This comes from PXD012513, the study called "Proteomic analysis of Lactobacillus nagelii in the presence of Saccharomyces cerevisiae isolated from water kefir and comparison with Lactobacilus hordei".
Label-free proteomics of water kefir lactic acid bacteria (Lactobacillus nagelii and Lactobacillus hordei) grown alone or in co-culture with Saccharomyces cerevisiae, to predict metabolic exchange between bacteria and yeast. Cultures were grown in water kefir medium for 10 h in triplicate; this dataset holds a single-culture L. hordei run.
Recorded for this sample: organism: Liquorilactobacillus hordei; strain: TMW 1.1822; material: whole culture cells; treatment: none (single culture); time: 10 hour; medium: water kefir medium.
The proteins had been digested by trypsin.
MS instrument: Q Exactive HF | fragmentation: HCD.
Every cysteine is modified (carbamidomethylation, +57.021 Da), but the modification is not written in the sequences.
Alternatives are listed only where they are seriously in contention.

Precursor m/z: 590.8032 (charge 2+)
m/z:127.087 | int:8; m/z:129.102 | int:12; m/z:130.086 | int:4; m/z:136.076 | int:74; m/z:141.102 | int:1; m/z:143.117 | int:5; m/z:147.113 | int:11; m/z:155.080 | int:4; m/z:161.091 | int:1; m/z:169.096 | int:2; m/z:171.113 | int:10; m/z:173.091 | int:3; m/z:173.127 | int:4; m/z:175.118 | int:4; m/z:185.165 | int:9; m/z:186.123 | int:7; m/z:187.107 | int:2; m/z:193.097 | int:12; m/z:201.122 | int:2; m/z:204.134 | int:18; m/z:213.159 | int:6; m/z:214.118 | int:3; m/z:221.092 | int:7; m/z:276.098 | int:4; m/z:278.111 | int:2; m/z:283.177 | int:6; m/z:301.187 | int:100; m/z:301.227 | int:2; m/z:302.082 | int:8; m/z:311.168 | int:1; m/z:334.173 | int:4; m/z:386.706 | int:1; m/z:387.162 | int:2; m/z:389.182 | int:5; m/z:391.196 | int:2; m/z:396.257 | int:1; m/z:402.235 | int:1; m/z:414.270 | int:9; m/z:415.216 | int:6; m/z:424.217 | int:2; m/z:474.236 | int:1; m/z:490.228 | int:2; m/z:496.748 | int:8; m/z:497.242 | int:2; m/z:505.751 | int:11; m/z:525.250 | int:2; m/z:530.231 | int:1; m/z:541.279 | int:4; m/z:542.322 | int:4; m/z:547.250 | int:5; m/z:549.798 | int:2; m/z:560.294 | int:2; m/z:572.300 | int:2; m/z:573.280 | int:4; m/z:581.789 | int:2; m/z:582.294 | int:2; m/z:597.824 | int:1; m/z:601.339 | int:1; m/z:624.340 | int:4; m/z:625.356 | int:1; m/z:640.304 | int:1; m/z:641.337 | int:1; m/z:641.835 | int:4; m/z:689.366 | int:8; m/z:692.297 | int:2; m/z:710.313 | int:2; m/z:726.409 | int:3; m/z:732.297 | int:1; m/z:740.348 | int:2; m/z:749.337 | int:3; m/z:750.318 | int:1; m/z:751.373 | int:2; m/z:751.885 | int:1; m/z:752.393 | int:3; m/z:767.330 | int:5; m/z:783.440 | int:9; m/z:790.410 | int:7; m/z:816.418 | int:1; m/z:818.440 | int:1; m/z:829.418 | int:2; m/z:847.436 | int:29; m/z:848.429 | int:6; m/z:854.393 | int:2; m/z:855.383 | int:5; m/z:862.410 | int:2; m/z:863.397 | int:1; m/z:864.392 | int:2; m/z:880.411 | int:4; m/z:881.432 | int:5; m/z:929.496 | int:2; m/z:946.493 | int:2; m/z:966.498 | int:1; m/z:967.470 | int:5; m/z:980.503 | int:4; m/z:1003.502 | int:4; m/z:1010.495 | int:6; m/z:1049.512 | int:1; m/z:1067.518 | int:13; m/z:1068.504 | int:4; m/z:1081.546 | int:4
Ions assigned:
ion	m/z
y1 +K	147.113
y2 +G	204.134
y3 +P	301.187
y4 +L	414.270
y5 +Q	542.322
y6 +M(+15.99)	689.366
y7 +T	790.410
y8 +G	847.436
y8^2+	424.217
y9 +Y	1010.495
y9^2+	505.751
y10 +G	1067.518
b2 +LG	171.113
b3 +Y	334.173
b4 +G	391.196
b7 +TM(+15.99)Q	767.330
b8 +L	880.411
y1-H2O	129.102
y1-NH3	130.086
y2-H2O	186.123
y2-NH3	187.107
y3-H2O	283.177
y4-H2O	396.257
y7-CH4SO	726.409
y7-H2O^2+	386.706
y8-H2O	829.418
y8-H2O^2+	415.216
y9-CH4SO	946.493
y9-H2O^2+	496.748
y9-NH3^2+	497.242
y10-H2O	1049.512
y10-H2O^2+	525.250
b5-H2O	474.236
b7-H2O	749.337
b7-NH3	750.318
b8-CH4SO	816.418
b8-H2O	862.410
b8-NH3	863.397
a2	143.117
parent-H2O^2+	581.789
parent-NH3^2+	582.294
int(PG-CO)	127.087
int(PG)	155.080
int(GY-CO)	193.097
int(GY)	221.092
int(M(+15.99)Q)	276.098
int(GYG)	278.111
int(M(+15.99)QL)	389.182
int(TM(+15.99)QL)	490.228
imm. Y	136.076
Sequence: LGYGTM(+15.99)QLPGK (prob. 99%)
Monoisotopic mass: 1179.5958 Da
Explained intensity: 74%
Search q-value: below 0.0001
Measured neutral mass: 1179.592 Da